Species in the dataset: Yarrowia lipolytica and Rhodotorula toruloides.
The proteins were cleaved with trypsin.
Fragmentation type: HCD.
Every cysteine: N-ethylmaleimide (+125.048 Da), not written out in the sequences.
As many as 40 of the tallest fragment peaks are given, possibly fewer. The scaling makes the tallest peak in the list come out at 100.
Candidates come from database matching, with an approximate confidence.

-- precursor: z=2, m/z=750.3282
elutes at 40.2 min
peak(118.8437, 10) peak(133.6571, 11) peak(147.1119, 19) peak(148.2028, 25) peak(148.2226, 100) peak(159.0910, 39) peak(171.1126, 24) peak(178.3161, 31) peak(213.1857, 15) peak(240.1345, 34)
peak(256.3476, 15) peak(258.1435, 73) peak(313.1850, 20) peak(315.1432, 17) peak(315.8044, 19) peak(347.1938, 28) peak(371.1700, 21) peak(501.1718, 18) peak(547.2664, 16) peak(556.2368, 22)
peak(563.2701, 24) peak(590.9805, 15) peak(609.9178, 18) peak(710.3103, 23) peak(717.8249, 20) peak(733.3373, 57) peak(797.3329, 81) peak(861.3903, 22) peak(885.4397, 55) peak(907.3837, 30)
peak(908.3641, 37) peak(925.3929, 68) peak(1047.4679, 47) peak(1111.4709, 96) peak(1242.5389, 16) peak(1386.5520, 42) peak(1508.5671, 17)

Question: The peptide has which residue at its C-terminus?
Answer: K = lysine.

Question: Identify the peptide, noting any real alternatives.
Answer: IGSMWQSM(ox)TDAEK
Assignment confidence: 0.99

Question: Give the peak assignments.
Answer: 147.1119 -> y1 | 159.0910 -> imm W | 171.1126 -> b2 | 240.1345 -> b3-H2O | 258.1435 -> b3 | 315.1432 -> int WQ | 347.1938 -> y3 | 371.1700 -> b4-H2O | 556.2368 -> y9++ | 563.2701 -> y5 | 710.3103 -> y6 | 733.3373 -> y7-CH4SO | 797.3329 -> y7 | 861.3903 -> y8-CH4SO | 907.3837 -> y8-H2O | 908.3641 -> y8-NH3 | 925.3929 -> y8 | 1047.4679 -> y9-CH4SO | 1111.4709 -> y9 | 1386.5520 -> y12

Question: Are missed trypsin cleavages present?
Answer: Zero missed sites.